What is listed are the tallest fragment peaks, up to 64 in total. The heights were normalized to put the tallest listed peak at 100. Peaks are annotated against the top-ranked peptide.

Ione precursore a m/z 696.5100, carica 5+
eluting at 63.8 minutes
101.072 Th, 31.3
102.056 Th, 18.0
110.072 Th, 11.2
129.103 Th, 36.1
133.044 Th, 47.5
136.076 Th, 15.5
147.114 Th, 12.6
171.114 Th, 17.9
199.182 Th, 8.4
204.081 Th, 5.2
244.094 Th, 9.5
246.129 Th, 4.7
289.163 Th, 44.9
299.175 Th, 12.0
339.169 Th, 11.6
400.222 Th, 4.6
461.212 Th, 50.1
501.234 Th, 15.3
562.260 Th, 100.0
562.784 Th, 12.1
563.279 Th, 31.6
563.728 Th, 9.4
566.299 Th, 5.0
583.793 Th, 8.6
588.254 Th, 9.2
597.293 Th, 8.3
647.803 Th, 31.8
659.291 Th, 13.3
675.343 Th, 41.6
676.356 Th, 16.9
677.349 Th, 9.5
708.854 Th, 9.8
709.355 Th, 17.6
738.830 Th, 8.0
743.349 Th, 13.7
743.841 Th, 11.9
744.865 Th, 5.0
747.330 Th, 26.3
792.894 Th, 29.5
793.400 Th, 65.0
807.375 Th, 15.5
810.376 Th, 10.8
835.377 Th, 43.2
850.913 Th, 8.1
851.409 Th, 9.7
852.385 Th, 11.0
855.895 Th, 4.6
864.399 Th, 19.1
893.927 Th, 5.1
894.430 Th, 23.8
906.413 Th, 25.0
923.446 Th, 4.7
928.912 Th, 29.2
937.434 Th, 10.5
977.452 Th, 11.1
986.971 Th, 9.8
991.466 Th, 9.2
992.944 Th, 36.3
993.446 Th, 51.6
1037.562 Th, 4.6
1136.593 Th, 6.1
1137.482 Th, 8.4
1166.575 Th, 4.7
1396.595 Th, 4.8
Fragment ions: 289.163 = y2 +NR; 461.212 = y4 +GD; 562.260 = y5 +T; 675.343 = y6 +I; 835.377 = y7 +C(cam); 906.413 = y8 +A; 977.452 = y9 +A; 1137.482 = y10 +C(cam); 1396.595 = y13 +TGT; 747.330 = y14++ +P; 400.222 = b4; 597.293 = b11++; 743.349 = b13++ +YE; 807.375 = b14++ +Q; 864.399 = b15++ +N; 928.912 = b16++ +E; 992.944 = b17++ +Q; 244.094 = int(NE); 101.072 = imm(Q); 102.056 = imm(E); 110.072 = imm(H); 133.044 = imm(C(cam)); 136.076 = imm(Y); 993.446 = b17++ 13C
Candidate peptides:
#1 KAAEAHVDAHYYEQNEQPTGTC(cam)AAC(cam)ITGDNR at M+1 (prob. 45%)
#2 KAAEAHVDAHYYEQNEQ(deam)PTGTC(cam)AAC(cam)ITGDNR (prob. 40%)
Observed mass: 3477.514 Da (M+1 peak)

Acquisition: organism=Homo sapiens. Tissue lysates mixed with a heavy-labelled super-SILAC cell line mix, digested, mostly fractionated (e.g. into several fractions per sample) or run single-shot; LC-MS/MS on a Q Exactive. Sample conditions: strain: HMEC; material: cell line. Digestion enzyme: trypsin. Fragmentation = HCD.